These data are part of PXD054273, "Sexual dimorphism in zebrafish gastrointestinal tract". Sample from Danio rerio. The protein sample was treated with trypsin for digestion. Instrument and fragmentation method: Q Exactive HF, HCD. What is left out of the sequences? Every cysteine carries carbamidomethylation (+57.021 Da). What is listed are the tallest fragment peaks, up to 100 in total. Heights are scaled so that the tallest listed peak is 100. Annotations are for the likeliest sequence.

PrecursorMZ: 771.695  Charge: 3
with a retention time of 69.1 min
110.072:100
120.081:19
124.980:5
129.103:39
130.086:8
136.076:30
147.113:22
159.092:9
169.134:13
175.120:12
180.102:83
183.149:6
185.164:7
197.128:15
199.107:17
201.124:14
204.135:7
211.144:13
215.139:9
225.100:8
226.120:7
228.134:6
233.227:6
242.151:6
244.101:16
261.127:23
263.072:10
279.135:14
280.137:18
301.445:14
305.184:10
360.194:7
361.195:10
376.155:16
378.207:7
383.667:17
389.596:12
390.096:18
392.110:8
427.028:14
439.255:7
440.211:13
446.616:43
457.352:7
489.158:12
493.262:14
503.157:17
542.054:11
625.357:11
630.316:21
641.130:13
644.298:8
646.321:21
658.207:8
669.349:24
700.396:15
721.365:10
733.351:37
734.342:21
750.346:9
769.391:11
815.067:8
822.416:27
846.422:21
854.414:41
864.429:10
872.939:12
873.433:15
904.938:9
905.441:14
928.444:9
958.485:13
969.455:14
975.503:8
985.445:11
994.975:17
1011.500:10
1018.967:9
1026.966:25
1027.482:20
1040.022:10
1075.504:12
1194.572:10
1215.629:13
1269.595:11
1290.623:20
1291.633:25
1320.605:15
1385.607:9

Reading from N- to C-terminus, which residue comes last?
Arginine, symbol R.

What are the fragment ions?
H immonium at 110.07 | W immonium at 159.09 | y1+ at 175.12 | b2-CH4SO+ at 197.13 | b2+ at 261.13 | b3+ at 376.16 | int(M[+15.9949]DE) at 392.11 | int(PLID) at 439.26 | y5-CH4SO+ at 669.35 | y5+ at 733.35 | y14-CH4SO++ at 822.42 | y6+ at 846.42 | y14++ at 854.41 | y15-CH4SO++ at 872.94 | y15++ at 904.94 | y15++ M+1 at 905.44 | y16++ at 969.46 | y17-CH4SO++ at 994.98 | y8-CH4SO+ at 1011.50 | y17++ at 1026.97 | y8+ at 1075.50 | y10+ at 1269.60 | y11-CH4SO+ at 1320.61

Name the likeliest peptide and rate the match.
LM[+15.9949]DETPLIDGHNDLPWQM[+15.9949]R [99%]

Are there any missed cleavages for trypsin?
The peptide contains none.

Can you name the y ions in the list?
y1, y5, y6, y8, y10, y14, y15, y16 and y17.